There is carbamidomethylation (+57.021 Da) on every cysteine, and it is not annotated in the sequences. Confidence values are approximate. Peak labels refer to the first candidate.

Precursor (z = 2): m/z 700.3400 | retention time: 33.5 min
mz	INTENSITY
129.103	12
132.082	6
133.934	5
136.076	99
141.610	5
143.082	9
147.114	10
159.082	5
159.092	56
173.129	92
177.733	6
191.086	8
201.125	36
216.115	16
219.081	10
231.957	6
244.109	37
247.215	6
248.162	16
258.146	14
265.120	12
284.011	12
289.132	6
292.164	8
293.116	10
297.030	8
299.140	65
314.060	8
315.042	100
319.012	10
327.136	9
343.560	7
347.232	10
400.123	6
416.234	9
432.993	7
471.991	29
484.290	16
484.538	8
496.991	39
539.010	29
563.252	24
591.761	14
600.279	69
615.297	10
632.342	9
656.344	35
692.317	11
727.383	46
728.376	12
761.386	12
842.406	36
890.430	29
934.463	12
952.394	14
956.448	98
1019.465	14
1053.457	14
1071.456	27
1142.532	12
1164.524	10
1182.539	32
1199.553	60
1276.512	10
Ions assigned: [(147.114, "y1"), (248.162, "y2"), (347.232, "y3"), (484.290, "y4"), (656.344, "y6"), (727.383, "y7"), (842.406, "y8"), (956.448, "y9"), (1142.532, "y10"), (1199.553, "y11"), (600.279, "y11++"), (201.125, "b2"), (258.146, "b3"), (1053.457, "b10"), (129.103, "y1-H2O"), (563.252, "y10-NH3++"), (1182.539, "y11-NH3"), (591.761, "y11-NH3++"), (173.129, "a2"), (216.115, "internal GW-CO"), (244.109, "internal GW"), (159.092, "imm(W)")]
Match: SLGWNDAGDHVTK (confidence 99%)
Modified residues: none | Molecular formula: C60H90N18O21 | Monoisotopic mass: 1398.6528 Da | Intensity explained: 51% | Backbone bonds with an ion: 10 of 12 | Source protein: Glutamyl aminopeptidase (ENPEP, Q07075) | Protein's organism: Homo sapiens | Neutral mass: 1398.665 Da | Residues the ladder does not order: S1-L2, G8-D9

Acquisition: The origin of the sample is Homo sapiens. These are HCD spectra.